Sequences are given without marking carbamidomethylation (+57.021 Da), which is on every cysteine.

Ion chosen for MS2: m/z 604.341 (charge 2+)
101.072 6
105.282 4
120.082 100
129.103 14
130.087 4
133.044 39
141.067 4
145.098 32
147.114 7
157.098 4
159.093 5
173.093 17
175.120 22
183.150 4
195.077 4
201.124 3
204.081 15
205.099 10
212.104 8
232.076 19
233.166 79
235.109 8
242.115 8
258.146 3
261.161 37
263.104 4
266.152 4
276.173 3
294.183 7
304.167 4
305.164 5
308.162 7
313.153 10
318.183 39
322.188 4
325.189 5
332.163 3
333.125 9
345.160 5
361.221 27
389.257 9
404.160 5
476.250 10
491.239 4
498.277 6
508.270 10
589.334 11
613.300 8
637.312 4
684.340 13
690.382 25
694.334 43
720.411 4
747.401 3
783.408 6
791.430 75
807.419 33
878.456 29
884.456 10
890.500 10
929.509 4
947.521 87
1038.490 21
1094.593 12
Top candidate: LFGVTTLDSVR [very strong, 99%]
Elemental formula: C54H90N14O17; Calculated monoisotopic mass: 1206.6608 Da; Explained intensity: 56%; Precursor neutral mass: 1206.667 Da; Residues whose order the peaks leave open: S9-V10
Matched peaks: imm F 120.082, GV-CO internal 129.103, GV internal 157.098, y1 175.120, VT internal 201.124, FG internal 205.099, a2 233.166, GVT internal 258.146, b2 261.161, FGV internal 304.167, b3 318.183, y3 361.221, y4 476.250, y5 589.334, y6 690.382, y7 791.430, y8 890.500, y9-H2O 929.509, y9 947.521, y10 1094.593

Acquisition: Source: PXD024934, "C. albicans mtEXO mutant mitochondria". The sample was taken from Candida albicans. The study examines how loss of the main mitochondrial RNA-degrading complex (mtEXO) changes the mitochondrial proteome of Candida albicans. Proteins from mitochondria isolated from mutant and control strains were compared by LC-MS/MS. The sample: material: isolated mitochondria; extract: FASP trypsin digest. Cleavage enzyme: trypsin. MS/MS on LTQ Orbitrap Elite, fragmentation by HCD.